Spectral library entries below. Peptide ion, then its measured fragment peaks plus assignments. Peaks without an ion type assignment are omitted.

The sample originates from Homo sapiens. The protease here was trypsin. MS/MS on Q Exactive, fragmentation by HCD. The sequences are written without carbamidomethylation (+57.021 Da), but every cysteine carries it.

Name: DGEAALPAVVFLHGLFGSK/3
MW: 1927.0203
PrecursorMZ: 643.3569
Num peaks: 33
141.104 17 int. PA-CO
145.062 13 a2
169.099 51 int. PA
173.058 40 b2
183.079 9 int. EA-H2O
201.089 15 int. EA
211.148 8 int. LP
258.111 16 int. GEA
268.169 55 int. PAV
274.110 10 a3
282.185 7 int. ALP
284.091 15 b3-H2O
291.169 11 y3
302.102 54 b3
355.129 14 b4-H2O
367.241 22 int. PAVV
373.133 21 b4
426.168 11 b5-H2O
438.242 13 y4
444.173 21 b5
503.282 7 y9++
602.360 14 y11++
608.346 29 y6
637.876 11 y12++
686.402 100 y13++
742.944 17 y14++
745.408 44 y7
858.494 26 y8
1005.572 57 y9
1104.639 53 y10
1203.705 17 y11
1274.728 13 y12
1371.799 23 y13
Estimated probability: 99%

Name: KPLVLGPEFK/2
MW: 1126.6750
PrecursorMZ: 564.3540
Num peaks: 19
84.045 9 Imm-E-H2O
84.082 89 Imm-K-NH3
86.097 100 Imm-L/I
101.108 10 a1
102.056 15 Imm-E
120.082 49 Imm-F
129.104 74 y1-H2O
130.087 18 y1-NH3
147.115 52 y1
294.185 24 y2
500.299 12 y9++
520.276 12 y4
555.334 10 precursor-H2O++
577.312 18 y5
690.388 17 y6
789.456 17 y7
834.510 11 b8
902.549 14 y8
999.606 24 y9
Estimated probability: 99%

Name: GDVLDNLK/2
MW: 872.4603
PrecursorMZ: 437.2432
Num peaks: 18
72.082 100 Imm-V
84.082 12 Imm-K-NH3
86.097 83 Imm-L/I
87.056 5 Imm-N
88.041 7 Imm-D
129.104 18 y1-H2O
130.087 8 y1-NH3
145.062 10 a2
147.115 18 y1
173.058 16 b2
230.079 9 int. DN
260.200 6 y2
272.125 8 b3
343.163 11 int. LDN
374.246 7 y3
489.273 19 y4
602.358 34 y5
701.431 12 y6
Estimated probability: 99%

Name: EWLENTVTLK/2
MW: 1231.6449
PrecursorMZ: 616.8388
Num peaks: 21
86.098 100 Imm-L/I
102.056 15 a1
129.104 34 y1-H2O
130.088 15 y1-NH3
147.115 32 y1
159.094 6 Imm-W
201.126 11 int. TV
215.143 10 int. TL
260.199 14 y2
288.137 24 a2
298.122 24 b2-H2O
316.130 12 b2
361.249 20 y3
411.206 7 b3-H2O
460.316 7 y4
561.366 10 y5
675.412 29 y6
786.443 9 y7-H2O
787.434 8 y7-NH3
804.455 40 y7
917.541 35 y8
Estimated probability: 99%

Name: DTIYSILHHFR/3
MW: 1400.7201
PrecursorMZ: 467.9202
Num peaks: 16
110.072 24 Imm-H
120.082 100 Imm-F
136.077 12 Imm-Y
175.121 8 y1
189.090 12 a2
199.075 4 b2-H2O
217.085 7 b2
298.662 6 y4++
322.191 3 y2
355.206 7 y5++
455.266 11 y7++
459.253 11 y3
536.797 18 y8++
593.341 5 y9++
596.314 16 y4
709.399 9 y5
Estimated probability: 99%